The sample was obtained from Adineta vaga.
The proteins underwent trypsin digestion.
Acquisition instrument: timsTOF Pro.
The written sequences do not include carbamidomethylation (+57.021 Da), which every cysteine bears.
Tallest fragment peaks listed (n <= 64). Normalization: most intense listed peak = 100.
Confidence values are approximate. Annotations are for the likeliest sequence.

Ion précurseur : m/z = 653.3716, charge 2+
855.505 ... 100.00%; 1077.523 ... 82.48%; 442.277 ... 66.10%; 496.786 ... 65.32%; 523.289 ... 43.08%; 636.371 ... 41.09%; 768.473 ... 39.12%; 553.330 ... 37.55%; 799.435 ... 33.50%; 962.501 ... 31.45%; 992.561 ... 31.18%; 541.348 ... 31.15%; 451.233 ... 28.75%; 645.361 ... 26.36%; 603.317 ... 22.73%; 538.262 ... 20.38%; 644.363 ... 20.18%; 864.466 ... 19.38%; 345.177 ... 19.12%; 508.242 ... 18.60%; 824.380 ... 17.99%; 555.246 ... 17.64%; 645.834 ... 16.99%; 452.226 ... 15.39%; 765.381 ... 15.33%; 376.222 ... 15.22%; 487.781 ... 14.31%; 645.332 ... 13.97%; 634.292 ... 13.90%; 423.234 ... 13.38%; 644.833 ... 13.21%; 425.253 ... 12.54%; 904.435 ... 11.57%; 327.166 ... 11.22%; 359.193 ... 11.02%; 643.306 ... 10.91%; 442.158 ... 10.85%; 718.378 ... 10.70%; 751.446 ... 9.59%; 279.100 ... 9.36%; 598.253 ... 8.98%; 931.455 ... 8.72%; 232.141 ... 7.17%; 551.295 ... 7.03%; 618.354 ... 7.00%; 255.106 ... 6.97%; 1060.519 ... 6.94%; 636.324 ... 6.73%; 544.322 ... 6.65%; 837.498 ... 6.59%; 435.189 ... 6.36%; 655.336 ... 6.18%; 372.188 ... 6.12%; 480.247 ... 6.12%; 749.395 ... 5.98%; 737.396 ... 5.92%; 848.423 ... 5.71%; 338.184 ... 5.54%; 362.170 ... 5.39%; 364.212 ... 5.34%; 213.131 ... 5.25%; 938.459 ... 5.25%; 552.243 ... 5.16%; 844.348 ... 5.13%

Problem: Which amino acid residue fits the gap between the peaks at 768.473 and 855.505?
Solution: Taking the difference yields 87.032, in agreement with serine (S), residue mass 87.032.

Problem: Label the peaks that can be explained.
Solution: y2 (232.141); y4 (442.277); y5 (541.348); y7 (768.473); y8 (855.505); y9 (992.561); y9^2+ (496.786); y10^2+ (553.330); b4 (451.233); b5 (538.262); b7 (765.381); b8 (864.466); y4-NH3 (425.253); y7-NH3 (751.446); y7-NH3^2+ (376.222); y8-H2O (837.498); y9-H2O^2+ (487.781); y10-H2O^2+ (544.322); b6-H2O (634.292); a4 (423.234); a7 (737.396); prec-H2O^2+ (644.363); internal IHS (338.184); internal IHSN (452.226)

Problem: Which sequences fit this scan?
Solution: AEIHSNIVPIGR, 99%

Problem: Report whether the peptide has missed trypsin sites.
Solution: Missed cleavages: none.

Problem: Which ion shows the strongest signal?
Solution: Ion: y8. m/z: 855.505. Corresponds to the last 8 residues (SNIVPIGR), charge 1+.

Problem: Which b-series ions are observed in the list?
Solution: b4, b5, b7 and b8.